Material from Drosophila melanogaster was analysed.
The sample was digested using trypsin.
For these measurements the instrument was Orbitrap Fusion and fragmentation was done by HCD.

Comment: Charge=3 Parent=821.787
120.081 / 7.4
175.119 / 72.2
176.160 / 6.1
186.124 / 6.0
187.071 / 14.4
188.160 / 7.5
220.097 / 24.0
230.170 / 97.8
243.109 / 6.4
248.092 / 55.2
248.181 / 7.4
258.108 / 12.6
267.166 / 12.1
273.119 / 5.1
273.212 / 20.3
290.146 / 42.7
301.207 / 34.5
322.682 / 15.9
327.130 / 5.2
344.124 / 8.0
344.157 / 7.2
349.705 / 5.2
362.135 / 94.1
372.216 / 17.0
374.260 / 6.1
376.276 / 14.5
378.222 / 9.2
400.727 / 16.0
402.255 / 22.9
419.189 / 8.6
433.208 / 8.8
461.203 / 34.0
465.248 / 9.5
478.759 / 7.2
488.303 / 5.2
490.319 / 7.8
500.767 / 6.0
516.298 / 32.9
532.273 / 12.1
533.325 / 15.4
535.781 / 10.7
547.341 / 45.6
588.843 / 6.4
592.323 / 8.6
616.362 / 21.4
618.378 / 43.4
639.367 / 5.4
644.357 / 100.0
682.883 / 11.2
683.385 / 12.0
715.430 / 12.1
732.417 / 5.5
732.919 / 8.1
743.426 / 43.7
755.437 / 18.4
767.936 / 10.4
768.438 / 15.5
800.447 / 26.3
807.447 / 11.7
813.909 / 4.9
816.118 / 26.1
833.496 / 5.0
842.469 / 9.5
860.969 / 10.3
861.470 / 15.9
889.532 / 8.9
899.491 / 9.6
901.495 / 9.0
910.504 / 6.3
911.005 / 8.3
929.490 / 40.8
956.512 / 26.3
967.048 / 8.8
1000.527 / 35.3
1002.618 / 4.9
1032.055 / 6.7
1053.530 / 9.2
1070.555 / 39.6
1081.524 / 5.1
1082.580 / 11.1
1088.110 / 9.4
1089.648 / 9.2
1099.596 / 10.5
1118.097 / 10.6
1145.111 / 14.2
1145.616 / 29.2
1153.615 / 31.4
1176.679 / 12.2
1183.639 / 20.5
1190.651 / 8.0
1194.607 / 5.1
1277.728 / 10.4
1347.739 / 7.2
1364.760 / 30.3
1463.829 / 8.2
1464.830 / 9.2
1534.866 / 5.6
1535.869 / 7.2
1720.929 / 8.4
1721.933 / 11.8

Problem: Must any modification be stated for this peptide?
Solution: Yes, modified as follows: a TMT 6/10/11-plex tag on the N-terminus and a TMT 6/10/11-plex tag on K15.

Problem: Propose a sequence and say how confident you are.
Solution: (tmt)-ATNQVGEAVSTSSLK(tmt)IEDR [very strong, 99%]

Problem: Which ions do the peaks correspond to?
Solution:
644.36 b4
230.17 whole tag
175.12 y1
743.43 b5
290.15 y2
929.49 b7
1000.53 b8
301.21 b1
516.30 b3
1364.76 y10
800.45 b6
816.12 parent-NH3+++
402.26 b2
616.36 a4
273.21 a1
861.47 y14++ M+1
768.44 y12++ M+1
187.07 GE internal
258.11 GEA internal
1176.68 y8
715.43 a5
532.27 y4
683.39 y10++ M+1
1721.93 y14 M+1
682.88 y10++
1099.60 b9
1277.73 y9
767.94 y12++
860.97 y14++
1089.65 y7
1464.83 y11 M+1
901.50 y15-H2O++
889.53 y5
419.19 y3
1720.93 y14
911.01 y15++ M+1
1463.83 y11
732.92 y11++ M+1
1535.87 y12 M+1
344.16 TNQ internal
1347.74 y10-NH3
588.84 y8++
243.11 NQ internal
910.50 y15++
374.26 a2
1534.87 y12
732.42 y11++
639.37 y9++
488.30 a3
273.12 y2-NH3
1002.62 y6

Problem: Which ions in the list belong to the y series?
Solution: y1, y2, y3, y4, y5, y6, y7, y8, y9, y10, y11, y12, y14 and y15.

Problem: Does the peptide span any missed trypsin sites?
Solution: Yes, 1; the enzyme did not cut after K15.

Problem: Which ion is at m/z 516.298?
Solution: The ion b3 gives the peak at m/z 516.298; it corresponds to the first 3 residues (ATN), charge 1+.

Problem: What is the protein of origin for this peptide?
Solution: Titin (sls, Q9I7U4), residues 2699 to 2717.